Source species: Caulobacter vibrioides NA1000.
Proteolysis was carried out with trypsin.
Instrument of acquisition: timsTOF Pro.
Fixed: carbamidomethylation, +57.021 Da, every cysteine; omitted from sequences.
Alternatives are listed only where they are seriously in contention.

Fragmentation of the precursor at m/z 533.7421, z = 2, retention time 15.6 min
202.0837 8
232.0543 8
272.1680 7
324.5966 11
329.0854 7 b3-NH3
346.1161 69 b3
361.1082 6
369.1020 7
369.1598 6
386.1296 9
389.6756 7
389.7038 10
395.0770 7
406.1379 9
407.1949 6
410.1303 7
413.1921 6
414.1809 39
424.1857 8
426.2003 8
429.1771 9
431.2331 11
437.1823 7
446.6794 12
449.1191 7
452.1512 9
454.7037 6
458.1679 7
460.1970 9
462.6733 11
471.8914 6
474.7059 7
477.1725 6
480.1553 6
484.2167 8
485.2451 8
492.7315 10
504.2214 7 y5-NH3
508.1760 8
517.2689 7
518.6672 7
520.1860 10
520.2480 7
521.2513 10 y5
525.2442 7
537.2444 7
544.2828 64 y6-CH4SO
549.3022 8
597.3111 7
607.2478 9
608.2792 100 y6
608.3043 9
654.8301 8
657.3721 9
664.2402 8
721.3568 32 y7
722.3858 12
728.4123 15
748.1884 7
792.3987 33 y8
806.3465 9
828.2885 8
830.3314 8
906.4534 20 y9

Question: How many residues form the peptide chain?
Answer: 10 amino acid residues.

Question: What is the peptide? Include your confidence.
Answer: CNAISAGAM[Oxidation]R, 0.99

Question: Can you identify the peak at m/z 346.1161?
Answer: The identity of the m/z 346.1161 peak is b3: the first 3 residues (CNA), charge 1+.

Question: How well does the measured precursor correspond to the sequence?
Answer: The theoretical value, m/z 533.7421, yields a relative error of +0.1 ppm.